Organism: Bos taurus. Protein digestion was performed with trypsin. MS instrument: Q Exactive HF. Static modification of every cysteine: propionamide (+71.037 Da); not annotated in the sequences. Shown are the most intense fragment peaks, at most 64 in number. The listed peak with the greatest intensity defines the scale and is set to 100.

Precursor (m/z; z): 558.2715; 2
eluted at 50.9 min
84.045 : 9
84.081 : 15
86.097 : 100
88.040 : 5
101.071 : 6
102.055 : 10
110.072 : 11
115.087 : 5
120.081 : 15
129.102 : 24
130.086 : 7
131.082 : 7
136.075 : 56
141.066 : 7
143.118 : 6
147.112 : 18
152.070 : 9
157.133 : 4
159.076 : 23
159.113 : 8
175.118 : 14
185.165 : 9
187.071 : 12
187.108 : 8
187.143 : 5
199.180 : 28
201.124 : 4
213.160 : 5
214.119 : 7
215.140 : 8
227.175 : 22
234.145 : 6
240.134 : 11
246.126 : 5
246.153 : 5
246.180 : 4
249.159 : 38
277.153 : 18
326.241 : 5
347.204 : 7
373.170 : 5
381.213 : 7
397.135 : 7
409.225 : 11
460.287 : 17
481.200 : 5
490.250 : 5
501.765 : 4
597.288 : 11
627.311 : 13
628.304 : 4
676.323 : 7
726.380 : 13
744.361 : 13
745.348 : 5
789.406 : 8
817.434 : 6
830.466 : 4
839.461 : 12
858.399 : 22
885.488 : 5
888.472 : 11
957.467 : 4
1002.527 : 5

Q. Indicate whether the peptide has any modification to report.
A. Nope.

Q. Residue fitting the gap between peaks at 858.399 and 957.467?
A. The difference is 99.068, which corresponds to valine (V), residue mass 99.068.

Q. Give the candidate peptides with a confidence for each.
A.
- ASVNFSEFSK [high]

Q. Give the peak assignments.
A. imm(E-H2O) = 84.045 | imm(K-NH3) = 84.081 | imm(E) = 102.055 | imm(F) = 120.081 | y1-H2O = 129.102 | y1-NH3 = 130.086 | a2 = 131.082 | b2-H2O = 141.066 | y1 = 147.112 | b2 = 159.076 | y2 = 234.145 | b3-H2O = 240.134 | y3 = 381.213 | y5 = 597.288 | y6 = 744.361 | y7 = 858.399 | y8 = 957.467

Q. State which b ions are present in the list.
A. b2.

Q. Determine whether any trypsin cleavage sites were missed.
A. None.

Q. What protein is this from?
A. High mobility group protein B1 (HMGB1, P10103), residues 34 to 43 (other genes whose proteins hold it: 1).